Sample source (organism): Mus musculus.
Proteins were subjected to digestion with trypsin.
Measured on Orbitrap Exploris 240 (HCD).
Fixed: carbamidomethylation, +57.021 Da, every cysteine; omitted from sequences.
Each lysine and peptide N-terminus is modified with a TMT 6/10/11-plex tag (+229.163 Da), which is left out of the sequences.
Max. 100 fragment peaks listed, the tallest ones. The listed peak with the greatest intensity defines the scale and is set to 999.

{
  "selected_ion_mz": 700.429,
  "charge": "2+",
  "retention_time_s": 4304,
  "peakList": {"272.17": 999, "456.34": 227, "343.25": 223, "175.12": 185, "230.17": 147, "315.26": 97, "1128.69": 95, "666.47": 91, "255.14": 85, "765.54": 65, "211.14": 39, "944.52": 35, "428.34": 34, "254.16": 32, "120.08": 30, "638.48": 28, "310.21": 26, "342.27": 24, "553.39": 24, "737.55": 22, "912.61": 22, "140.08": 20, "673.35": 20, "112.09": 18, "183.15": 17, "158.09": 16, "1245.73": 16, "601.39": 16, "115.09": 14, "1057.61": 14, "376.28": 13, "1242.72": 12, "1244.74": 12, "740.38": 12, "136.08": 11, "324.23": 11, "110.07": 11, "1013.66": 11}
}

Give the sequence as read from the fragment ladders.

The precursor has m/z 700.429 and charge 2+, which gives a neutral mass of 1398.843 Da.

y series | from C-terminus | start H2O + H+ (19.018):
y1 175.12: +156.10 = R
y2 272.17: +97.05 = P
y 944.52: +672.35 = residues not identified by this step
y 1057.61: +113.09 = L/I
Subtract the last y ion from the whole peptide (MH+): 342.24 = L/I with the terminal +229.16

b ladder as read from the N-terminus, with a proton (1.007) as the base:
b1 343.25: +342.24 = L/I with the terminal +229.16
b2 456.34: +113.09 = L/I
b3 553.39: +97.05 = P
b4 666.47: +113.08 = L/I
b5 765.54: +99.07 = V
b6 912.61: +147.07 = F
b7 1013.66: +101.05 = T
b8 1128.69: +115.03 = D
Gap between the last b ion and the whole peptide (MH+, less water): 253.15 = tentatively P + R, order unknown

The sequence assigned to this spectrum is ILPLVFTDPR, and its computed mass is 1398.844 Da. The steps do not tell L from I, so the letters chosen there are not shown by the ladders.

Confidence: confident, 99%
Assigned peaks: y1 at 175.12; y2 at 272.17; y8 at 944.52; y9 at 1057.61; b1 at 343.25; b2 at 456.34; b3 at 553.39; b4 at 666.47; b5 at 765.54; b6 at 912.61; b7 at 1013.66; b8 at 1128.69; y1-NH3 at 158.09; y2-H2O at 254.16; y2-NH3 at 255.14; a1 at 315.26; a2 at 428.34; a4 at 638.48; a5 at 737.55; internal LP-CO at 183.15; internal LP at 211.14; internal PLV at 310.21; internal LPL at 324.23; internal PLVFTD at 673.35; immonium R-NH3 at 112.09; immonium F at 120.08; tag ion at 230.17